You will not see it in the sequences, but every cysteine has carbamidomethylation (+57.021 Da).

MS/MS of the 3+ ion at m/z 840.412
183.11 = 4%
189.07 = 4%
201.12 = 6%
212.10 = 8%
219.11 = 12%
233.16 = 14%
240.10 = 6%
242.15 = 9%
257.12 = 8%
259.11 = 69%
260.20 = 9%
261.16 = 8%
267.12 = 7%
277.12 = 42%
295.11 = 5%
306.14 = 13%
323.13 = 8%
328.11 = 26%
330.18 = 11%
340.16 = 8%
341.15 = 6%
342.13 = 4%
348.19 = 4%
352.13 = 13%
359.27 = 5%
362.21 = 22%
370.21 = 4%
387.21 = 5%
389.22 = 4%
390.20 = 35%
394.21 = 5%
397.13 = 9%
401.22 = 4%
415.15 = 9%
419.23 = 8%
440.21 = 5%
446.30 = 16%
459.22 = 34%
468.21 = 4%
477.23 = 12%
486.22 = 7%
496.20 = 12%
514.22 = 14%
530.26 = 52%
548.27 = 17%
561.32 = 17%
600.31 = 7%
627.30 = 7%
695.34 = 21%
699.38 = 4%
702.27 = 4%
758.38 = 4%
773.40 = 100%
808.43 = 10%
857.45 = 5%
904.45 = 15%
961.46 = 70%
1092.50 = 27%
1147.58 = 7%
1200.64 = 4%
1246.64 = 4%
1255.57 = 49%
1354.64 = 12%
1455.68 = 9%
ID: (+42.01)-SFISAFLQQTVYMGMPDDSVLK (confidence 99%)
Theoretical neutral mass: 2518.2124 Da; Bond coverage: 17 of 21; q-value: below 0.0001; Measured neutral mass: 2518.214 Da
Fragment matches: int IS-H2O 183.11, int MG 189.07, int IS 201.12, int AF 219.11, int FI-CO 233.16, int LQ 242.15, int QQ 257.12, b2-H2O 259.11, y2 260.20, int FI 261.16, int YM-CO 267.12, b2 277.12, int YM 295.11, int SAF 306.14, int PDD 328.11, int FIS-H2O 330.18, int FIS 348.19, int YMG 352.13, y3 359.27, a3 362.21, int LQQ 370.21, y7(2+) 387.21, int FLQ 389.22, b3 390.20, int PDDS 415.15, int FISA 419.23, y4 446.30, b4-H2O 459.22, b4 477.23, int PDDSV 514.22, b5-H2O 530.26, b5 548.27, y5 561.32, int PDDSVL 627.30, b6 695.34, y7 773.40, b7 808.43, y8 904.45, y9 961.46, y10 1092.50, b10-H2O 1147.58, b11-H2O 1246.64, y11 1255.57, y12 1354.64, y13 1455.68

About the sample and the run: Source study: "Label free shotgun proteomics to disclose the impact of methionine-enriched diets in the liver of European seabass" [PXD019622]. Species: Dicentrarchus labrax. Sample details: material: liver; time: 85 days of feeding. Enzymatic digestion was performed using trypsin. For these measurements the instrument was Q Exactive.